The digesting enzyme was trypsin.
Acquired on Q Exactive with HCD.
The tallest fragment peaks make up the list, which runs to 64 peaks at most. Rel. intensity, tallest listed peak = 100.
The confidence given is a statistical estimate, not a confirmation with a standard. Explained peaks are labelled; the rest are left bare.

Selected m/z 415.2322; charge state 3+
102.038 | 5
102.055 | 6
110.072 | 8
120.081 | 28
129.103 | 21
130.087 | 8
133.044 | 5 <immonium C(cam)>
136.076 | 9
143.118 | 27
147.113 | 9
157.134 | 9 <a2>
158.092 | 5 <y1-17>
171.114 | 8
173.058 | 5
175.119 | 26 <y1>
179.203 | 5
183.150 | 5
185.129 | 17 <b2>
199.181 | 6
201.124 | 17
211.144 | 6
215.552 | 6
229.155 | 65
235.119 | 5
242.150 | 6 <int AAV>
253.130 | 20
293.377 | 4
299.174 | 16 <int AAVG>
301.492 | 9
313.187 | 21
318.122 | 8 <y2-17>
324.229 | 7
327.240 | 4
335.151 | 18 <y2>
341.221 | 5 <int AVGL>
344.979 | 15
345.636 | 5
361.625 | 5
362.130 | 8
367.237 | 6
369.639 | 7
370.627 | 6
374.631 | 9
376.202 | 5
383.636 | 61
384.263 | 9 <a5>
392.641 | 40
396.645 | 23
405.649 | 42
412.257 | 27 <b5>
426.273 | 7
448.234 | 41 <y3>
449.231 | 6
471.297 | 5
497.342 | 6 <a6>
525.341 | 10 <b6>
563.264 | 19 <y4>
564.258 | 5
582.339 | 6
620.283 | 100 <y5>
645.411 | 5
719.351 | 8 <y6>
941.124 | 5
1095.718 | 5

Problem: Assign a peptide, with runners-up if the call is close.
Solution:
#1 LAAVGLVGDLC(+57.02)R [high]

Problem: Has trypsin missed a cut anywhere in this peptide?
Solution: It has none.

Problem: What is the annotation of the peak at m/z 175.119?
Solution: The ion y1 accounts for m/z 175.119: the last residue (R), charge 1+.

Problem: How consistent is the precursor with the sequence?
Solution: The error is -0.5 ppm relative to the theoretical m/z of 415.2324.

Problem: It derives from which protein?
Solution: Importin subunit beta-1 (KPNB1, Q14974, Homo sapiens), residues 668 to 679; it is shared, with other genes numbering 8.